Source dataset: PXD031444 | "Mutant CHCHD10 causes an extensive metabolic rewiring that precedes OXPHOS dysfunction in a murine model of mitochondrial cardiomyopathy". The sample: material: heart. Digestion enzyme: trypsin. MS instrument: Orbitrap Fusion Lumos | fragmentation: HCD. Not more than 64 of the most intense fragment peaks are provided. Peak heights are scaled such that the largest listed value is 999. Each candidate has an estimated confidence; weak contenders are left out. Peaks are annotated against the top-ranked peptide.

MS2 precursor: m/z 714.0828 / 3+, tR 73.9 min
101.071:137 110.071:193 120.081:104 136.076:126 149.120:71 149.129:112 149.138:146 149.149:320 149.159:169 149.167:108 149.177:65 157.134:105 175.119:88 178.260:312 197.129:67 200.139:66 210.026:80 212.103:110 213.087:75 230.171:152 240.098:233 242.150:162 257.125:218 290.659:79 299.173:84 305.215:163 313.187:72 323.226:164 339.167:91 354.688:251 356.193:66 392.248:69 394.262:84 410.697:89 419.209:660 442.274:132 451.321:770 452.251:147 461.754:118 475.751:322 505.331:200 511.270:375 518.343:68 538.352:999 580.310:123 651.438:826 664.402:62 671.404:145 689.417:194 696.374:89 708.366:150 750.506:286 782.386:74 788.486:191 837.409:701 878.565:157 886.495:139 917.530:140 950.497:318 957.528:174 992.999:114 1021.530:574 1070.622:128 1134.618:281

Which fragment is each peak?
{"y1 +K[+304.2071]": 451.321, "y2 +S": 538.352, "y3 +L": 651.438, "y4 +V": 750.506, "y5 +Q": 878.565, "b1 +[+304.2071]-M[+15.9949]": 452.251, "b2 +Q": 580.310, "b3 +Q": 708.366, "b4 +E": 837.409, "b5 +I": 950.497, "b6 +A": 1021.530, "b7 +L": 1134.618, "b5-CH4SO": 886.495, "b6-CH4SO": 957.528, "precursor++": 1070.622, "internal LQ": 242.150, "internal QQ": 257.125, "internal ALQ": 313.187, "internal QQV": 356.193, "immonium Q": 101.071, "tag ion": 305.215}

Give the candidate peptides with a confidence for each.
[+304.2071]-M[+15.9949]QQEIALQQVLSK[+304.2071]
Estimated probability: 99%
Not ruled out: none found

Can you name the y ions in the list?
y1, y2, y3, y4 and y5.

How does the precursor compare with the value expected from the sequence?
Error in ppm: +2.2 (calculated m/z 714.0812).

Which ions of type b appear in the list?
b1, b2, b3, b4, b5, b6 and b7.

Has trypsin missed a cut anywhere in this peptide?
There are none.